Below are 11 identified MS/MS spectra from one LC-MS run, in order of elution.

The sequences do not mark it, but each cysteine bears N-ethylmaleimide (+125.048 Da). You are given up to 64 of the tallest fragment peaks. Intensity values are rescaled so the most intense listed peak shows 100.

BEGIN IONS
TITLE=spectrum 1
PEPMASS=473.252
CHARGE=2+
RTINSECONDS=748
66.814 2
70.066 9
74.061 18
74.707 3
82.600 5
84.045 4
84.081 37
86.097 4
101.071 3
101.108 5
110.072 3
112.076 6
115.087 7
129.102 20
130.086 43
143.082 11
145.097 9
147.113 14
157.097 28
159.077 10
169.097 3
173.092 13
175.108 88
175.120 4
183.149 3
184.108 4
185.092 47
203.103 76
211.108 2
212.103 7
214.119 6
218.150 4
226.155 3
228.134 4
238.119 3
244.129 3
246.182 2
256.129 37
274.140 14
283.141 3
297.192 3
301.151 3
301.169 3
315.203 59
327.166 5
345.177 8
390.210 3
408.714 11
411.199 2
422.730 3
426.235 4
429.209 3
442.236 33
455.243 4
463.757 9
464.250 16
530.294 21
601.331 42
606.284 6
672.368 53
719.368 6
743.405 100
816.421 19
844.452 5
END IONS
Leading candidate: TTAAASQPAK
Est. probability: 99%
Theoretical neutral mass: 944.4927 Da | Organism: Drosophila melanogaster | Observed mass: 944.489 Da
Peaks accounted for: 70.066 Imm-P, 74.061 a1, 84.045 Imm-Q-NH3, 84.081 Imm-K-NH3, 101.071 Imm-Q, 101.108 Imm-K, 115.087 int(AA-CO), 129.102 y1-H2O, 130.086 y1-NH3, 143.082 int(AA), 145.097 int(TA-CO), 147.113 y1, 159.077 int(AS), 169.097 int(PA), 173.092 int(TA), 175.108 a2, 185.092 b2-H2O, 203.103 b2, 214.119 int(AAA), 218.150 y2, 244.129 int(TAA), 256.129 b3-H2O, 274.140 b3, 297.192 y3-H2O, 301.151 int(AAAS), 301.169 y6^2+, 315.203 y3, 327.166 b4-H2O, 345.177 b4, 422.730 y9^2+, 426.235 y4-NH3, 464.250 precursor-H2O^2+, 530.294 y5, 601.331 y6, 672.368 y7, 743.405 y8, 844.452 y9
Further peaks fit a co-eluting peptide: KPLTDSQR/2 at m/z 472.76, with 175.120 y1, 226.155 b2, 390.210 y3, 606.284 y5, 719.368 y6, 816.421 y7

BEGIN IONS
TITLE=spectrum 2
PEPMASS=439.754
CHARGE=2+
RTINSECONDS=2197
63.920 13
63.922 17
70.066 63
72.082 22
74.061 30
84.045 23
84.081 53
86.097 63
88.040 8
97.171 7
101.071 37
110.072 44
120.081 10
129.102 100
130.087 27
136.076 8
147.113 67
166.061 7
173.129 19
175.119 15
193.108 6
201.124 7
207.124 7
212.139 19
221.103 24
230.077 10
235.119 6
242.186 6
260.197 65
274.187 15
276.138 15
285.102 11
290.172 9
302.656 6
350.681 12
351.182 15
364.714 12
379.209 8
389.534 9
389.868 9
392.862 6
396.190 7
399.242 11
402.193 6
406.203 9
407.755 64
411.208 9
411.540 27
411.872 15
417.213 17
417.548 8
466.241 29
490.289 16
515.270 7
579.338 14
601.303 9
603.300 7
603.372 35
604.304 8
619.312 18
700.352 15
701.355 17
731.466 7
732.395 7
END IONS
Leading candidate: M[+15.9949]KLTELK
Est. probability: 99%
Theoretical neutral mass: 877.4943 Da | Organism: Drosophila melanogaster | Observed mass: 877.493 Da
Peaks accounted for: 74.061 Imm-T, 84.045 Imm-E-H2O, 84.081 Imm-K-NH3, 86.097 Imm-L/I, 129.102 y1-H2O, 130.087 y1-NH3, 147.113 y1, 212.139 b2-CH4SO, 242.186 y2-H2O, 260.197 y2, 276.138 b2, 407.755 precursor-CH4SO^2+, 490.289 y4, 601.303 b5-H2O, 603.372 y5, 619.312 b5, 731.466 y6, 732.395 b6

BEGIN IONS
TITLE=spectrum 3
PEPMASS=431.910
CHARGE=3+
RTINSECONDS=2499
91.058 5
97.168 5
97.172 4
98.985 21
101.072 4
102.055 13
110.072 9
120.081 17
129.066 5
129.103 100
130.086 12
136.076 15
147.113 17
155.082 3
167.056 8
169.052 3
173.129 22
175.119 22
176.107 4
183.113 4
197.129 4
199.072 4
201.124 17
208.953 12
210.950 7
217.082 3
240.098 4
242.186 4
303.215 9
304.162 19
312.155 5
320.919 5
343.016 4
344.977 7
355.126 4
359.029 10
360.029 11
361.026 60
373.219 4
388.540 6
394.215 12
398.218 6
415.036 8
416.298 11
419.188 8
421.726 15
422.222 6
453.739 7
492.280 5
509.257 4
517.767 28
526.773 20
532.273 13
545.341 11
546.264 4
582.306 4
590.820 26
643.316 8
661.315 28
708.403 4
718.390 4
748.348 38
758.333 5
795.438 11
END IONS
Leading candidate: LKEQSYEIKR
Est. probability: 99%
Theoretical neutral mass: 1292.7089 Da | Observed mass: 1292.708 Da
Peaks accounted for: 101.072 Imm-Q, 102.055 Imm-E, 136.076 Imm-Y, 175.119 y1, 242.186 b2, 303.215 y2, 394.215 y9^3+, 398.218 y6^2+, 416.298 y3, 453.739 y7-NH3^2+, 517.767 y8-H2O^2+, 526.773 y8^2+, 545.341 y4, 582.306 y9-NH3^2+, 590.820 y9^2+, 708.403 y5, 795.438 y6

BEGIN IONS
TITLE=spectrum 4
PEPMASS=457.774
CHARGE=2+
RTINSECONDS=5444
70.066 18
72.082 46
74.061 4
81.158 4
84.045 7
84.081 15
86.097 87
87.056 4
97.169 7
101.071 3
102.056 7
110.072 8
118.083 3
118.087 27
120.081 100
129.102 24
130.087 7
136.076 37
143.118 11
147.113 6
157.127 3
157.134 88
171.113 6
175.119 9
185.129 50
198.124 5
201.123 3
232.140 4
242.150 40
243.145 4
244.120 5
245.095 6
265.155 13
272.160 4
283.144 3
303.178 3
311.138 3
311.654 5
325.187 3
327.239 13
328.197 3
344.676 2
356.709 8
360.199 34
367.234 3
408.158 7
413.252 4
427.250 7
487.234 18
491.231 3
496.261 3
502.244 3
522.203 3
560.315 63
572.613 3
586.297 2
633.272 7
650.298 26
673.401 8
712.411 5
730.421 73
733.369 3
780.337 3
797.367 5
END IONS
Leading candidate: ALGLTVGAGR
Est. probability: 99%
Theoretical neutral mass: 913.5345 Da | Organism: Drosophila melanogaster | Observed mass: 913.533 Da
Peaks accounted for: 72.082 Imm-V, 74.061 Imm-T, 86.097 Imm-L/I, 143.118 int(LG-CO), 157.134 a2, 171.113 int(LG), 175.119 y1, 185.129 b2, 201.123 int(TV), 232.140 y2, 242.150 b3, 272.160 int(GLT), 303.178 y3, 328.197 y7-H2O^2+, 356.709 y8-H2O^2+, 360.199 y4, 413.252 y9-H2O^2+, 560.315 y6, 673.401 y7, 712.411 y8-H2O, 730.421 y8

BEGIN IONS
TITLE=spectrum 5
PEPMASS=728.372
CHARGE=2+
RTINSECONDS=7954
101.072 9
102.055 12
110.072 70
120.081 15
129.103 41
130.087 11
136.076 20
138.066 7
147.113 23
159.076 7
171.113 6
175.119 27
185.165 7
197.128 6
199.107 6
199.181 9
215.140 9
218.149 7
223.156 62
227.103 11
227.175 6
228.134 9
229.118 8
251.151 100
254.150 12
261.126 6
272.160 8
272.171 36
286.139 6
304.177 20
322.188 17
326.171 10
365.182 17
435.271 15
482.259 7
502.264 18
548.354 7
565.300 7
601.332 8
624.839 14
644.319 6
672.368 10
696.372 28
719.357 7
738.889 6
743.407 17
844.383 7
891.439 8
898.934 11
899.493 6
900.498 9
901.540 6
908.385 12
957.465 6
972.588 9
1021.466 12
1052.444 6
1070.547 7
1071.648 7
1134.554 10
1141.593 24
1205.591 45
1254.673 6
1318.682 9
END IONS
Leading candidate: HLALLCDVM[+15.9949]TAK
Est. probability: 99%
Theoretical neutral mass: 1454.7262 Da | Observed mass: 1454.729 Da
Peaks accounted for: 110.072 Imm-H, 129.103 y1-H2O, 130.087 y1-NH3, 147.113 y1, 199.181 int(LL-CO), 218.149 y2, 223.156 a2, 227.175 int(LL), 251.151 b2, 304.177 b3-H2O, 322.188 b3, 435.271 b4, 548.354 b5, 565.300 y5, 696.372 precursor-CH4SO^2+, 844.383 y7-CH4SO, 891.439 b7, 908.385 y7, 957.465 y8-CH4SO, 1021.466 y8, 1134.554 y9, 1141.593 y10-CH4SO, 1205.591 y10, 1254.673 y11-CH4SO, 1318.682 y11

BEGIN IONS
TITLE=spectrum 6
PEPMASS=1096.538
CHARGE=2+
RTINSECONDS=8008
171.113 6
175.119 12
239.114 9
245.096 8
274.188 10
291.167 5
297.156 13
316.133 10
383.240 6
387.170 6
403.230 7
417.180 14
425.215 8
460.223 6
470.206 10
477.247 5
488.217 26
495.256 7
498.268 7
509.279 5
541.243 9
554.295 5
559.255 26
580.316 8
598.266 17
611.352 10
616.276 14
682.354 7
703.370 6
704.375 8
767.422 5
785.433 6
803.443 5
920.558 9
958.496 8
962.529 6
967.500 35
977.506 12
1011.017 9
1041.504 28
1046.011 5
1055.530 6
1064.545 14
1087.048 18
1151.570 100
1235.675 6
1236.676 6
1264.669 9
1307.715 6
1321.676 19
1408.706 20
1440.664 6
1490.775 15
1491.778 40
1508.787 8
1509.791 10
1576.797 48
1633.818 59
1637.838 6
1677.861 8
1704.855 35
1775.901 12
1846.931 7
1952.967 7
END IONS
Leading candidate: TPM[+15.9949]AAAGPASGIPSGSSSFVEVR
Est. probability: 99%
Theoretical neutral mass: 2191.0579 Da | Organism: Drosophila melanogaster | Observed mass: 2191.061 Da
Peaks accounted for: 171.113 a2, 175.119 y1, 245.096 int(PM[+15.9949]), 274.188 y2, 297.156 int(AAGP), 316.133 int(PM[+15.9949]A), 387.170 int(PM[+15.9949]AA), 403.230 y3, 417.180 b4, 460.223 a5, 470.206 b5-H2O, 488.217 b5, 495.256 b6-CH4SO, 541.243 b6-H2O, 559.255 b6, 598.266 b7-H2O, 616.276 b7, 977.506 b12-CH4SO, 1041.504 b12, 1046.011 y22^2+, 1064.545 precursor-CH4SO^2+, 1151.570 y11, 1321.676 y13, 1408.706 y14, 1576.797 y16, 1633.818 y17, 1704.855 y18, 1775.901 y19, 1846.931 y20

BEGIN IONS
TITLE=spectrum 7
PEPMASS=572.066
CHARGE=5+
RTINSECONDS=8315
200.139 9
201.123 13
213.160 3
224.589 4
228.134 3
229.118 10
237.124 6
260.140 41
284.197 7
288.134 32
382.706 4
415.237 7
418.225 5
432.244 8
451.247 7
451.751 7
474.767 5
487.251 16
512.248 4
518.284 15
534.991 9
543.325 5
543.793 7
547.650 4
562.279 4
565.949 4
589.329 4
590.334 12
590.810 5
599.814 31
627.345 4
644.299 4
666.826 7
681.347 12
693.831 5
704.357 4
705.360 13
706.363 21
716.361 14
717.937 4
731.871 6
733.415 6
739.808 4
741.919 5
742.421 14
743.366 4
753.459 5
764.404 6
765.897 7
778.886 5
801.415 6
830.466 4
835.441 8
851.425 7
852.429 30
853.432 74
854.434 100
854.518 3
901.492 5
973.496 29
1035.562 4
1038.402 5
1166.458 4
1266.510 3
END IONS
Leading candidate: VEDDEYRTEEQTYYSIAHTIHEK
Est. probability: 90%
Theoretical neutral mass: 2855.2886 Da | Organism: Drosophila melanogaster | Observed mass: 2855.294 Da
Peaks accounted for: 201.123 a2, 229.118 b2, 382.706 y6^2+, 418.225 y7^2+, 474.767 y8^2+, 518.284 y9^2+, 590.810 y10-H2O^2+, 599.814 y10^2+, 627.345 y5, 681.347 y11^2+, 731.871 y12^2+, 764.404 y6, 835.441 y7, 1035.562 y9, 1266.510 b10

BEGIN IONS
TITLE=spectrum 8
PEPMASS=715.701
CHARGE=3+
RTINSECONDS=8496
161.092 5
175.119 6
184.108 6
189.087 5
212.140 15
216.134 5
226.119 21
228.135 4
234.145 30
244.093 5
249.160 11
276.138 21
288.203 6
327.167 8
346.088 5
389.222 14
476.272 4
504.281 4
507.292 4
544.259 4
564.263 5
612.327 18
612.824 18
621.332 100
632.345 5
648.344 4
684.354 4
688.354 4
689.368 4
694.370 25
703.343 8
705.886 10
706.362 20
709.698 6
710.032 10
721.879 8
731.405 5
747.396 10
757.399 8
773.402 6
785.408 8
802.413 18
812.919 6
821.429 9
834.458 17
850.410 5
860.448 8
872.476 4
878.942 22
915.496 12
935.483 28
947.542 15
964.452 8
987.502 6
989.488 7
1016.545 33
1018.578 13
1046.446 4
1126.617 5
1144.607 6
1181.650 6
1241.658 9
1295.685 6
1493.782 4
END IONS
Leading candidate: M[+15.9949]KIDQAFNYALKTELESK
Est. probability: 99%
Theoretical neutral mass: 2144.0824 Da | Organism: Drosophila melanogaster | Observed mass: 2144.081 Da
Peaks accounted for: 212.140 b2-CH4SO, 216.134 y2-H2O, 234.145 y2, 276.138 b2, 389.222 b3, 476.272 y4, 564.263 b9^2+, 648.344 y11^2+, 688.354 y6-H2O, 694.370 precursor-CH4SO^3+, 703.343 b6, 706.362 y6, 709.698 precursor-H2O^3+, 710.032 precursor-NH3^3+, 721.879 y12^2+, 757.399 y13^2+, 812.919 y14-NH3^2+, 821.429 y14^2+, 834.458 y7, 850.410 b7, 878.942 y15^2+, 935.483 y16^2+, 947.542 y8, 964.452 b8, 1018.578 y9, 1181.650 y10, 1295.685 y11

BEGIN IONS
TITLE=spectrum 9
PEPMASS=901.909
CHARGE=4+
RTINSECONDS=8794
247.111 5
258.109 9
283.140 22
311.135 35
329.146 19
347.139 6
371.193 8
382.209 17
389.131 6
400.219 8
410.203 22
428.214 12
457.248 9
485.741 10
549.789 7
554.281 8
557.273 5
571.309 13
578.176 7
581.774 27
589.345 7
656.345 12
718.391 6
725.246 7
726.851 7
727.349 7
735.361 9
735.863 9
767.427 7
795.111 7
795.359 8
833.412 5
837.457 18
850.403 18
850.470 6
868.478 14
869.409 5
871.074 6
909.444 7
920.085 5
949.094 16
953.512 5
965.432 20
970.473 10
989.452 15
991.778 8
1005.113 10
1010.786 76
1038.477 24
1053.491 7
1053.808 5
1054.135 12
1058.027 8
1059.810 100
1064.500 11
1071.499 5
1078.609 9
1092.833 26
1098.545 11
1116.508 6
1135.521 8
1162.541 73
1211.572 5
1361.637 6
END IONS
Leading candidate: EAGAVFGQSM[+15.9949]GYERPNYFDQQDKHDEFGLPR
Est. probability: 99%
Theoretical neutral mass: 3603.6113 Da | Organism: Drosophila melanogaster | Observed mass: 3603.607 Da
Peaks accounted for: 258.109 b3, 311.135 b4-H2O, 329.146 b4, 400.219 a5, 410.203 b5-H2O, 428.214 b5, 485.741 y8^2+, 549.789 y9^2+, 557.273 b6-H2O, 589.345 y5, 718.391 y6, 726.851 y12-NH3^2+, 727.349 y12-NH3^2+ 13C, 735.361 y12^2+, 735.863 y12^2+ 13C, 833.412 y7, 871.074 y21^3+, 920.085 y22^3+, 949.094 y23^3+, 970.473 y8, 991.778 y24^3+, 1010.786 y25^3+, 1053.491 y17^2+, 1059.810 y26^3+, 1092.833 y27^3+, 1116.508 y28^3+, 1135.521 y29^3+

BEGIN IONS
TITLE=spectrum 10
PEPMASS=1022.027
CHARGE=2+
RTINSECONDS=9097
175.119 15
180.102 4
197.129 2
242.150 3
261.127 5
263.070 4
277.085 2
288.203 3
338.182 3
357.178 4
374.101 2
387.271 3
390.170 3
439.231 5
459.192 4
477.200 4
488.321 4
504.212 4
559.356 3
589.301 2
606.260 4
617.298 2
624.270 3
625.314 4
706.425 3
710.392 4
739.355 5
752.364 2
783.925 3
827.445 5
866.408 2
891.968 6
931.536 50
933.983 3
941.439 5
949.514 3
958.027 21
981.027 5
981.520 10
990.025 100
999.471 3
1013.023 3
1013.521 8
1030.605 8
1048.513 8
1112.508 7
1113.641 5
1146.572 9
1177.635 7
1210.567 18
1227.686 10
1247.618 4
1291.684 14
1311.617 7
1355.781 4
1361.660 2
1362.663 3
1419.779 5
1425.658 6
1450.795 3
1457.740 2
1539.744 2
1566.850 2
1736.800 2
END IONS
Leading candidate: IM[+15.9949]ESFKNM[+15.9949]VPQFATVIR
Est. probability: 99%
Theoretical neutral mass: 2042.0329 Da | Observed mass: 2042.039 Da
Peaks accounted for: 175.119 y1, 197.129 b2-CH4SO, 261.127 b2, 288.203 y2, 387.271 y3, 390.170 b3, 459.192 b4-H2O, 477.200 b4, 488.321 y4, 559.356 y5, 606.260 b5-H2O, 624.270 b5, 706.425 y6, 710.392 y12^2+, 752.364 b6, 783.925 y13^2+, 827.445 y14^2+, 866.408 b7, 891.968 y15^2+, 931.536 y8, 990.025 precursor-CH4SO^2+, 1013.023 precursor-H2O^2+, 1013.521 precursor-NH3^2+, 1030.605 y9, 1048.513 b9-CH4SO, 1112.508 b9, 1113.641 y10-CH4SO, 1177.635 y10, 1227.686 y11-CH4SO, 1291.684 y11, 1355.781 y12-CH4SO, 1419.779 y12, 1566.850 y13

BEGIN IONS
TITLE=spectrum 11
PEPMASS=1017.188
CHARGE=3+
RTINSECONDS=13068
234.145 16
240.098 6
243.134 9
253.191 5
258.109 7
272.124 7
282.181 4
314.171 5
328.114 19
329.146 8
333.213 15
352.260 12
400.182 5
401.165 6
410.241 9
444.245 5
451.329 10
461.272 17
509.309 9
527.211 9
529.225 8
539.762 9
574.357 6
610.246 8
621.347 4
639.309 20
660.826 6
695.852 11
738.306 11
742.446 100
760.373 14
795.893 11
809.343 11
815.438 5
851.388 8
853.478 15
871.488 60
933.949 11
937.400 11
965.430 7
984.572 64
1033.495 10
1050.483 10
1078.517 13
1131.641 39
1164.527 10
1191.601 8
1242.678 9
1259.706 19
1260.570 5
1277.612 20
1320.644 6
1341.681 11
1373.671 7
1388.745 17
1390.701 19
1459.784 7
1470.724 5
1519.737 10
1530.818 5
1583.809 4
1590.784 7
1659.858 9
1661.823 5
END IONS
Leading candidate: AQPDDPNAQLNLIEAAEQFIEPALQVSK
Est. probability: 99%
Theoretical neutral mass: 3048.5404 Da | Observed mass: 3048.542 Da
Peaks accounted for: 234.145 y2, 240.098 int(EQ-H2O), 243.134 int(IE), 258.109 int(EQ), 272.124 int(EAA), 282.181 int(PAL), 314.171 int(IEA), 328.114 int(PDD), 329.146 int(AEQ), 333.213 y3, 400.182 int(AAEQ), 401.165 int(EAAE), 410.241 int(PALQ), 444.245 y4-NH3, 461.272 y4, 509.309 int(PALQV), 527.211 b5, 574.357 y5, 610.246 int(PDDPNA), 621.347 y11-H2O^2+, 738.306 b7, 742.446 y7, 809.343 b8, 853.478 y8-H2O, 871.488 y8, 937.400 b9, 984.572 y9, 1050.483 b10, 1131.641 y10, 1164.527 b11, 1242.678 y11-NH3, 1259.706 y11, 1277.612 b12, 1373.671 b13-NH3, 1388.745 y12, 1390.701 b13, 1459.784 y13, 1519.737 b14, 1530.818 y14, 1590.784 b15, 1659.858 y15, 1661.823 b16

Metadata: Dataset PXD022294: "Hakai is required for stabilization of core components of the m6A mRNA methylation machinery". Biological source: Drosophila melanogaster. Sample details: strain: S2R+; material: cells; genotype: control knockdown (lacZ dsRNA). Proteolytic enzyme: trypsin. Spectra were acquired by HCD fragmentation; the instrument was Q Exactive Plus.